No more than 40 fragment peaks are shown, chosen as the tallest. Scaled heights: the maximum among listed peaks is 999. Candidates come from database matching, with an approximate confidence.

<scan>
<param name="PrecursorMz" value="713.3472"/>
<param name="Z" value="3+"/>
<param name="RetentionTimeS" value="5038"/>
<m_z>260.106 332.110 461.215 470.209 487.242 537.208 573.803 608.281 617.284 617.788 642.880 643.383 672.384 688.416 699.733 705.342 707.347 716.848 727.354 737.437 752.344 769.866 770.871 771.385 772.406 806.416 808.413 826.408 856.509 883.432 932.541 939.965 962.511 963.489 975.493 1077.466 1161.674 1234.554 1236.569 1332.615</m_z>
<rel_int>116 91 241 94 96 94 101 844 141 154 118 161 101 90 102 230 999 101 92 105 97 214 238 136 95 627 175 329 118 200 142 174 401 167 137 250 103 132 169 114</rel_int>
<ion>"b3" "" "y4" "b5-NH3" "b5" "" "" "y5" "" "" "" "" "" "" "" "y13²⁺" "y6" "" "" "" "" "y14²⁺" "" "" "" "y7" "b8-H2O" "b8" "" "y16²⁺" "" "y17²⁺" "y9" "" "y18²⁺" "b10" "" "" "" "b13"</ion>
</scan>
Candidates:
#1 GMALNLEPDNVGVVVFGNDR plus a sodium ion in place of a proton (+21.982 Da), site not determined | fairly confident
Precursor neutral mass: 2137.020 Da

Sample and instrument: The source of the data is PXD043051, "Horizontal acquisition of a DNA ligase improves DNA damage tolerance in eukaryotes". Organism of origin: Adineta vaga. Conditions of this sample: material: whole animal soluble protein extract. Proteins were cut into peptides with trypsin. Spectra were acquired on timsTOF Pro.